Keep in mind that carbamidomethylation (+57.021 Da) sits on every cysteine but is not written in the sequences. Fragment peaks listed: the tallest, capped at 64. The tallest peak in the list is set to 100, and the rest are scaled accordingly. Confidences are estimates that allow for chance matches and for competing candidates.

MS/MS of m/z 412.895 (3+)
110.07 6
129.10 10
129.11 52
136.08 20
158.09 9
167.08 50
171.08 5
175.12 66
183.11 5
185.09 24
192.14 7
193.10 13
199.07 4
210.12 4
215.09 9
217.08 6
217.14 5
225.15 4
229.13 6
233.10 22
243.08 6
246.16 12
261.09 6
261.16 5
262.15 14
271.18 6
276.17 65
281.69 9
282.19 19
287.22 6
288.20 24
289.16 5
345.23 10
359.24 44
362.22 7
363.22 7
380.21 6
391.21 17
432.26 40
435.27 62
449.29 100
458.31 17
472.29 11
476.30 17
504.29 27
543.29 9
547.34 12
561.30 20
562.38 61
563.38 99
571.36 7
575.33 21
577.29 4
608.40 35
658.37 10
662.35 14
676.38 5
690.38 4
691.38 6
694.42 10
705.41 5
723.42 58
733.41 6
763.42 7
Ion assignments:
- 175.12: y1
- 432.26: y4
- 504.29: b4
- 575.33: b5
- 561.30: y5
- 391.21: b3
- 476.30: a4
- 662.35: y6
- 547.34: a5
- 246.16: y2
- 658.37: b6-H2O
- 345.23: y3
- 543.29: y5-H2O
- 158.09: y1-NH3
- 363.22: a3
- 229.13: y2-NH3
- 676.38: b6
Leading candidate: RFSIATESVAR
Estimated probability: 99%
Bond coverage: 8 of 10 | Species: Rhizobium etli | Neutral mass: 1235.663 Da | Order taken from the database: R1-S3

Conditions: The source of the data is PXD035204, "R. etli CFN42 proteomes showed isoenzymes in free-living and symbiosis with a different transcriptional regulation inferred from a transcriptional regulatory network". Origin (species): Rhizobium etli CFN 42. Sample details: strain: CFN42; material: free-living cells; setting: free-living culture; time: 6 h growth; medium: minimal medium with ammonium chloride and succinate. The sample was digested using trypsin. Fragmentation: HCD; instrument: LTQ.